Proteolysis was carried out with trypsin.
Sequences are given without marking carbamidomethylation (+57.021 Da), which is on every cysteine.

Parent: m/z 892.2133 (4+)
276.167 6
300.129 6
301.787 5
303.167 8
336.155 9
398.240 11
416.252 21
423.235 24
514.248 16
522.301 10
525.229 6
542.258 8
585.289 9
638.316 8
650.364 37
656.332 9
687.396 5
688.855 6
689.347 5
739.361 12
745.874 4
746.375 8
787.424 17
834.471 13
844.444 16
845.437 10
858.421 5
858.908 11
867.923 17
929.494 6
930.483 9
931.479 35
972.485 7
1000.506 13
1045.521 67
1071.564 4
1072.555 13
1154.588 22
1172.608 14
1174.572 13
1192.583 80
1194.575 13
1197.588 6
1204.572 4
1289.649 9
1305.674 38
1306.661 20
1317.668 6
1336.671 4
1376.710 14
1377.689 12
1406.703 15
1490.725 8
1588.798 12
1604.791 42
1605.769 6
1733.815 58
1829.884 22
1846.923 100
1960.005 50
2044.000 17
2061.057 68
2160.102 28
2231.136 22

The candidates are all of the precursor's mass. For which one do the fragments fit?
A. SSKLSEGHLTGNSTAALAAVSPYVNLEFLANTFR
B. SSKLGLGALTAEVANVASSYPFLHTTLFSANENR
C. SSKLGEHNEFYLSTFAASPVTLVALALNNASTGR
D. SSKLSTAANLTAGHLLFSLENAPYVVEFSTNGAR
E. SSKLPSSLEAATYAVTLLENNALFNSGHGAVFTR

SSKLPSSLEAATYAVTLLENNALFNSGHGAVFTR, option E.

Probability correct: 99%
Fragment annotation: 276.167 = y2; 300.129 = internal NNA; 303.167 = b3; 336.155 = internal ATY; 398.240 = b4-18; 416.252 = b4; 423.235 = y3; 514.248 = internal PSSLE; 522.301 = y4; 585.289 = internal PSSLEA; 650.364 = y6; 688.855 = y13^2; 745.874 = y14^2; 787.424 = y7; 844.444 = y8; 858.421 = y16-18^2; 858.908 = y16-17^2; 929.494 = b9; 931.479 = y9; 1045.521 = y10; 1071.564 = b11; 1154.588 = b12-18; 1172.608 = b12; 1174.572 = y11-18; 1192.583 = y11; 1305.674 = y12; 1317.668 = b13-18; 1376.710 = y13; 1406.703 = b14; 1588.798 = b16-18; 1604.791 = y15; 1733.815 = y16; 1829.884 = y17-17; 1846.923 = y17; 1960.005 = y18; 2044.000 = y19-17; 2061.057 = y19; 2160.102 = y20; 2231.136 = y21